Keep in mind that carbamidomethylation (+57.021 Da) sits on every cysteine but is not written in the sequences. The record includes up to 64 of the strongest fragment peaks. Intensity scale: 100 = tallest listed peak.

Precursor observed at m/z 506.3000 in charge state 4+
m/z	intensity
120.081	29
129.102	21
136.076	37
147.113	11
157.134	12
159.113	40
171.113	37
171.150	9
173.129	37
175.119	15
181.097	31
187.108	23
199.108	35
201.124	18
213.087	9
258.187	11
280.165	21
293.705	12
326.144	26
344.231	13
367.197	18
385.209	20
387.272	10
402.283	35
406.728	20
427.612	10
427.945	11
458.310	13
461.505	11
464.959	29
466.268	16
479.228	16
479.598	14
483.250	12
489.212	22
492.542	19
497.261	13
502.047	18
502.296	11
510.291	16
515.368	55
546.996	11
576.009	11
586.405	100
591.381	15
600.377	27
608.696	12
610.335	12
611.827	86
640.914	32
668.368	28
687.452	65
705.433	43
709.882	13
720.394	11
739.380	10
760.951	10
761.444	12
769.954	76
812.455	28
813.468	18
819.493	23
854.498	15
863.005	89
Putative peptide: PTVSVEEVRPQITALVRK
Conf.: 99%
Other candidates: none found
PTMs: none
Chemical formula: C89H156N26O27
Monoisotopic mass: 2021.1633 Da
Precursor mass error: +3.7 ppm
Explained intensity: 71%
Taxon: Homo sapiens
Interpreted peaks: 586.405 -> y5+ | 863.005 -> y15++ | 611.827 -> b11++ | 769.954 -> y13++ | 687.452 -> y6+ | 515.368 -> y4+ | 705.433 -> y12++ | 159.113 -> internal-VS-CO | 173.129 -> internal-TV-CO | 171.113 -> a2+ | 199.108 -> b2+ | 402.283 -> y3+ | 640.914 -> y11++ | 181.097 -> b2-H2O+ | 668.368 -> b12++ | 819.493 -> y14++ | 187.108 -> internal-VS | 129.102 -> y1-H2O+ | 280.165 -> b3-H2O+ | 385.209 -> b4+ | 367.197 -> b4-H2O+ | 201.124 -> internal-TV | 502.047 -> p-NH3++++ | 466.268 -> b5-H2O+ | 854.498 -> y15-NH3++ | 591.381 -> y10++ | 344.231 -> y6++ | 709.882 -> b13-H2O++ | 293.705 -> y5++ | 761.444 -> y13-NH3++ | 608.696 -> y16+++ | 147.113 -> y1+ | 502.296 -> p-NH3++++ M+1 | 258.187 -> y4++ | 427.945 -> y11+++ M+1 | 760.951 -> y13-H2O++ | 427.612 -> y11+++

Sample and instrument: The sample was sourced from Homo sapiens. The technique used to fragment the peptides was HCD.